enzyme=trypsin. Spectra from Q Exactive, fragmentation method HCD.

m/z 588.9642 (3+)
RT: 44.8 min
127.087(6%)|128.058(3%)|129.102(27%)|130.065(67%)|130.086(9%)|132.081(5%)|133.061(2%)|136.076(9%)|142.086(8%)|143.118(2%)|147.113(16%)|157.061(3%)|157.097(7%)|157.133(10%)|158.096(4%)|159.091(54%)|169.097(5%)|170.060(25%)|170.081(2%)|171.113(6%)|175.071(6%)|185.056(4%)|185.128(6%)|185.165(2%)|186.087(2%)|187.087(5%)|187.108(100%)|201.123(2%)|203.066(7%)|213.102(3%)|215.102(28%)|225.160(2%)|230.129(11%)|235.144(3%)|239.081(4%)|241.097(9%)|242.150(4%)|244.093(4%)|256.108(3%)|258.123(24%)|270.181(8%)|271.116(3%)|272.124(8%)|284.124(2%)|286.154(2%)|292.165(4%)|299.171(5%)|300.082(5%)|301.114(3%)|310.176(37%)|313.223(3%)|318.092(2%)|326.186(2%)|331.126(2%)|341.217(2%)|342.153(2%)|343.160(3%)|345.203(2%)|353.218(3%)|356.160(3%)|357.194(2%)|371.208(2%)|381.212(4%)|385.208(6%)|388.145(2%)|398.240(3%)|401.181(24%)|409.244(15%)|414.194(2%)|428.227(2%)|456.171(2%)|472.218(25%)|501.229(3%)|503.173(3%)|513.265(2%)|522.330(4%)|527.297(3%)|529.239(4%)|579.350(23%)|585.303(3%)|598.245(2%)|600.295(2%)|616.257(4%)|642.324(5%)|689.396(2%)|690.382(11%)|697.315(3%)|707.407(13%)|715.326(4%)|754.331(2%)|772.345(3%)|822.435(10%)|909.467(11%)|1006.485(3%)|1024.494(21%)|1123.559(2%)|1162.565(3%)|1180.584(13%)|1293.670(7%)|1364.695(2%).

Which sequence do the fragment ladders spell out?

Precursor neutral mass is 1763.871 Da (m/z 588.9642, charge state 3+).

y ladder, read from the C-terminal end, beginning with water plus a proton (19.018):
y1 147.113: +128.095 = K
y2 310.176: +163.063 = Y
y3 409.244: +99.068 = V
y4 522.330: +113.086 = L/I
y5 579.350: +57.020 = G
y6 707.407: +128.057 = Q
y7 822.435: +115.028 = D
y8 909.467: +87.032 = S
y9 1024.494: +115.027 = D
y10 1123.559: +99.065 = V
y11 1180.584: +57.025 = G
y12 1293.670: +113.086 = L/I
y13 1364.695: +71.025 = A
Delta (MH+ - last y): 400.18 = a stretch that the mass alone does not identify

b fragments, read from the N-terminus, starting with one proton (1.007):
b2 215.102: +214.095 = possibly D + V
b3 401.181: +186.079 = W
b4 472.218: +71.037 = A
b5 585.303: +113.085 = L/I
b6 642.324: +57.021 = G

Partial sequence: {214.095}WALGVDSDQGLVYK. Read L as L or I.

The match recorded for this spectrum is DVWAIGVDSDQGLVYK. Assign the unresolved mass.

- DV: calculated 214.095, observed 214.095
The peptide's calculated mass is 1763.873 Da.

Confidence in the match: 99%
Ions assigned: 129.102 (y1-H2O), 130.086 (y1-NH3), 136.076 (imm. Y), 143.118 (int. IG-CO), 147.113 (y1), 157.097 (int. GV), 157.133 (int. AI-CO), 159.091 (imm. W), 171.113 (int. IG), 175.071 (int. DS-CO), 185.056 (int. DS-H2O), 185.128 (int. AI), 186.087 (int. QG), 187.108 (a2), 203.066 (int. DS), 215.102 (b2), 230.129 (int. WA-CO), 242.150 (int. AIG), 244.093 (int. DQ), 258.123 (int. WA), 270.181 (int. IGV), 272.124 (int. GVD), 286.154 (int. VW), 292.165 (y2-H2O), 299.171 (int. QGL), 300.082 (int. DSD-H2O), 301.114 (int. DQG), 310.176 (y2), 318.092 (int. DSD), 331.126 (int. SDQ), 341.217 (int. AIGV), 357.194 (int. VWA), 371.208 (int. WAI), 385.208 (int. IGVD), 388.145 (int. SDQG), 398.240 (int. QGLV), 401.181 (b3), 409.244 (y3), 428.227 (int. WAIG), 472.218 (b4), 522.330 (y4), 579.350 (y5), 585.303 (b5), 642.324 (b6), 690.382 (y6-NH3), 707.407 (y6), 822.435 (y7), 909.467 (y8), 1006.485 (y9-H2O), 1024.494 (y9), 1123.559 (y10), 1162.565 (y11-H2O), 1180.584 (y11), 1293.670 (y12), 1364.695 (y13)